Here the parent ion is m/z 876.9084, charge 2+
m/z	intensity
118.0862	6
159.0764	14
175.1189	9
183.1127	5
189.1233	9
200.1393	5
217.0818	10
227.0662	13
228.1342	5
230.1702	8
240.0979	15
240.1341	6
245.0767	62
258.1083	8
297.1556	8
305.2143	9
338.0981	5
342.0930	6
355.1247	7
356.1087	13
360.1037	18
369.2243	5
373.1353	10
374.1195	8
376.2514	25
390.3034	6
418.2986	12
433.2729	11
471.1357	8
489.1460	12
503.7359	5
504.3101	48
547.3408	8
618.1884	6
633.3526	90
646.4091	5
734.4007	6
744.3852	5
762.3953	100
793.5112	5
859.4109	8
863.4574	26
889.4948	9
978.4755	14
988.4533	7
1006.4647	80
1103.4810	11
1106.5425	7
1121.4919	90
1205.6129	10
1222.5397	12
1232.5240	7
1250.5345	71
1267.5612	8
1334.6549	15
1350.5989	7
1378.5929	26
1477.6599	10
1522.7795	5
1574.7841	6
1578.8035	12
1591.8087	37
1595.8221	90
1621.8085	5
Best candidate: (tmtpro)-AGAEEDEDEQVSAV (0.99)
Formula: C65[13C]7H114N16[15N]2O32; Intensity explained: 72%; Cleavages seen: 12 of 13; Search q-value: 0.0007; Precursor neutral mass: 1751.802 Da; Peptide ends: one end was not made by the enzyme; Residues the ladder does not order: D6-E7
Fragment annotation: 118.0862 [y1], 189.1233 [y2], 376.2514 [b1], 433.2729 [b2], 504.3101 [b3], 633.3526 [b4], 762.3953 [b5], 1006.4647 [b7], 1121.4919 [b8], 1250.5345 [b9], 1378.5929 [b10], 1477.6599 [b11], 744.3852 [b5-H2O], 859.4109 [b6-H2O], 988.4533 [b7-H2O], 1103.4810 [b8-H2O], 1232.5240 [b9-H2O], 734.4007 [a5], 978.4755 [a7], 1222.5397 [a9], 1350.5989 [a10], 159.0764 [int(SA)], 200.1393 [int(QV-CO)], 217.0818 [int(ED-CO)], 227.0662 [int(ED-H2O)], 228.1342 [int(QV)], 240.0979 [int(EQ-H2O)], 245.0767 [int(ED)], 258.1083 [int(EQ)], 342.0930 [int(DED-H2O)], 355.1247 [int(DEQ-H2O)], 356.1087 [int(EED-H2O)], 360.1037 [int(DED)], 373.1353 [int(DEQ)], 374.1195 [int(EED)], 489.1460 [int(EDED)], 305.2143 [cleaved tag]

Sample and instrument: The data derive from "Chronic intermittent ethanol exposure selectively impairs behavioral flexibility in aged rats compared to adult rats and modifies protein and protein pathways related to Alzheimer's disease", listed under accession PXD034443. Source organism: Rattus norvegicus. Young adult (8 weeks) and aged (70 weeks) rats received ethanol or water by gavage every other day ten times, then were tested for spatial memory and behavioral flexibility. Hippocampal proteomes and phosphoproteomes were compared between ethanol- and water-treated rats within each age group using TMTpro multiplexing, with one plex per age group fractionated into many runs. Conditions of this sample: material: hippocampus; time: young adult (8 weeks old at start); tmt mix: ethanol gavage and water gavage rats; fraction: 18. The peptides result from digestion with trypsin. Mass spectrometer: Q Exactive HF.